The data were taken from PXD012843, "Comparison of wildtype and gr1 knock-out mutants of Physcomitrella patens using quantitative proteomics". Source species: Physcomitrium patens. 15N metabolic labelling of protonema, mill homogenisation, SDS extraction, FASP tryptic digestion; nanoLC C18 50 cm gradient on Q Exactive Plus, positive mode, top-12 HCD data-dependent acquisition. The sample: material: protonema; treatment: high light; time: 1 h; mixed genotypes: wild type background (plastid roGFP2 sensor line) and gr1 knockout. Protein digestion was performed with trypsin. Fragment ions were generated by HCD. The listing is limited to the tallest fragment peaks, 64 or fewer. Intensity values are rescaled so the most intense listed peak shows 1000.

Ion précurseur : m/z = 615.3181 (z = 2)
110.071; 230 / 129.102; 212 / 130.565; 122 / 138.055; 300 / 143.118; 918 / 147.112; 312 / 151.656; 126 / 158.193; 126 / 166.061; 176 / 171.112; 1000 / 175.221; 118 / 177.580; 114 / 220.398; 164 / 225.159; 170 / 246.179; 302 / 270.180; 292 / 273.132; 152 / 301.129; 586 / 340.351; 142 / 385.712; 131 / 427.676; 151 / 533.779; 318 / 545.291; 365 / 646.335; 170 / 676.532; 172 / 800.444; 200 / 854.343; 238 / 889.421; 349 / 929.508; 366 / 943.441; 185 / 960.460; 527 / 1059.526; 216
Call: AVVANETPSDVK
Confidence: 90%
PTMs: none
Molecular formula: C52H88N14O20
Monoisotopic mass: 1228.6299 Da
Bond coverage: 7 of 11
Protein match: Importin N-terminal domain-containing protein (LOC112281933, A9SZV9)
Position in protein: 999-1010
Taxon: Physcomitrium patens
Order taken from the database: A1-V2, N5-E6, P8-D10
Explained peaks:
ion	m/z
y1+	147.112
y2+	246.179
y5+	545.291
y6+	646.335
y8+	889.421
y9+	960.460
y10+	1059.526
b2+	171.112
b3+	270.180
y1-H2O+	129.102
y9-NH3+	943.441
a2+	143.118